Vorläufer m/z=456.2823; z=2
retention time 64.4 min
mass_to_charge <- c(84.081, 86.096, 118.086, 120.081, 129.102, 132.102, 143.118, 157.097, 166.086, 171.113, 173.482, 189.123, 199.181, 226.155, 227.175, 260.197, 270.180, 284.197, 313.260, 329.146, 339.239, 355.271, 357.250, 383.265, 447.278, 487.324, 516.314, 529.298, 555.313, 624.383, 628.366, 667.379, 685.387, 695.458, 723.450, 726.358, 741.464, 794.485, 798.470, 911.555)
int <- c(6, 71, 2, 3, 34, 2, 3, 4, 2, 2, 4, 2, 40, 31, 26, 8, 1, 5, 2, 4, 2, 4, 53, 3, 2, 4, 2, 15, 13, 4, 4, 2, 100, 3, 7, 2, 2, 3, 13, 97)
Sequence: LLGVGDPKI (prob. 99%)
Molecular formula: C42H74N10O12
Mass error: +1.4 ppm
Bond coverage: 7 of 8
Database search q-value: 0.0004
Source protein: Nucleolar protein 56 (NOP56, O00567)
Measured neutral mass: 910.550 Da
Residues the ladder does not order: G5-D6
Fragment annotation: imm(K-NH3) 84.08, imm(L/I) 86.10, internal GV-CO 129.10, y(1) 132.10, internal LG-CO 143.12, internal GV 157.10, internal LG 171.11, a(2) 199.18, internal PK 226.16, b(2) 227.18, y(2) 260.20, internal LGV 270.18, b(3) 284.20, internal GVGD 329.15, y(3)-H2O 339.24, a(4) 355.27, y(3) 357.25, b(4) 383.27, precursor-H2O++ 447.28, y(5) 529.30, b(6) 555.31, y(6) 628.37, y(7)-H2O 667.38, y(7) 685.39, y(8) 798.47, precursor 911.56

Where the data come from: Sampled organism(s): Homo sapiens. The peptides under study were measured in the absence of a protease digestion step. Spectrometer: Orbitrap Fusion.